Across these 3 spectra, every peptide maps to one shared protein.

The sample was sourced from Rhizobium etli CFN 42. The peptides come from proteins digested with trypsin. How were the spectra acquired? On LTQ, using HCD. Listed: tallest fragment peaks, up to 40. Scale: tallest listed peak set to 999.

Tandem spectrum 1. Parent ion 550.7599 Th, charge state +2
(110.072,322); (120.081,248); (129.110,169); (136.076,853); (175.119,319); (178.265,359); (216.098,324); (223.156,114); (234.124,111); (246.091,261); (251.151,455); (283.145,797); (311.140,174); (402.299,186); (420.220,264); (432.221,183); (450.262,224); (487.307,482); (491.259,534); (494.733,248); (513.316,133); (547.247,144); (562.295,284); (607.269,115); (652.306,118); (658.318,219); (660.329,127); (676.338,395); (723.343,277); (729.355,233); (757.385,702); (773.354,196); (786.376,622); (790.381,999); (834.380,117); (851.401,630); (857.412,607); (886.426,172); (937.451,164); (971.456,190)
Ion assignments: 120.081 = immonium F | 136.076 = immonium Y | 175.119 = y1 | 283.145 = a2 | 311.140 = b2 | 420.220 = y4 | 491.259 = y5 | 562.295 = y6 | 676.338 = y7 | 773.354 = y8-17 | 790.381 = y8 | 937.451 = y9
Proposed peptide: YFNNAASASR
Probability correct: 99%
Could also be: none

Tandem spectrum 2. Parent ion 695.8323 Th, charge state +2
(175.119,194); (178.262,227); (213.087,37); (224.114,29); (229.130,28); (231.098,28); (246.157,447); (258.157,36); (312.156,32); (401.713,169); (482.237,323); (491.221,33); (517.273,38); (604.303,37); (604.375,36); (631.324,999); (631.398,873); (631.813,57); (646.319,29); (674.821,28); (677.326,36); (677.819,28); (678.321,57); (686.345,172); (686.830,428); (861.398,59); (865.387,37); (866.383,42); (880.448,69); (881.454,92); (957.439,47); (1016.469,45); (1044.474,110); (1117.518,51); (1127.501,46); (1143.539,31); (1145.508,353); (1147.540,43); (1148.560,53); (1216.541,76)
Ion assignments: 175.119 = y1 | 213.087 = b2-18 | 229.130 = y2-17 | 231.098 = b2 | 246.157 = y2 | 312.156 = b3-18 | 401.713 = y7^2+ | 517.273 = y5 | 646.319 = y6 | 686.830 = p-18^2+ | 957.439 = y9-17 | 1016.469 = b10 | 1044.474 = y10-17 | 1117.518 = a11 | 1127.501 = b11-18 | 1143.539 = y11-17 | 1145.508 = b11 | 1216.541 = b12
Proposed peptide: ETVSGDREAAEAR
Probability correct: 99%
Could also be: none

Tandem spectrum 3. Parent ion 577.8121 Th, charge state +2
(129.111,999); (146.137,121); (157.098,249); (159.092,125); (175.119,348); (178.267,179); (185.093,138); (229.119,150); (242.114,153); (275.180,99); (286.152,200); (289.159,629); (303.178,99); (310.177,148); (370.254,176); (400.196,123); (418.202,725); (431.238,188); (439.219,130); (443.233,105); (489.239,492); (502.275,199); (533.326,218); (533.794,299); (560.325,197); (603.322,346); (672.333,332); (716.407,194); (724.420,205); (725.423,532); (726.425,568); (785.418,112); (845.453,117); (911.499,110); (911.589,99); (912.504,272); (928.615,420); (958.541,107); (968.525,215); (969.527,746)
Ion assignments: 175.119 = y1 | 286.152 = y2-17 | 303.178 = y2 | 310.177 = b3 | 431.238 = y4 | 439.219 = b4 | 502.275 = y5 | 603.322 = y6 | 716.407 = y7 | 845.453 = y8
Proposed peptide: (-17.03)-QVVELTAGAQR
Probability correct: 99%
Could also be: none

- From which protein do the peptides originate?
  Protein HflC (hflC, Q2K6H1).

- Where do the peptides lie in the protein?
  ETVSGDREAAEAR (106-118), QVVELTAGAQR (217-227), YFNNAASASR (286-295).

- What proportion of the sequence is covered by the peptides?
  34 of 319 residues (11%).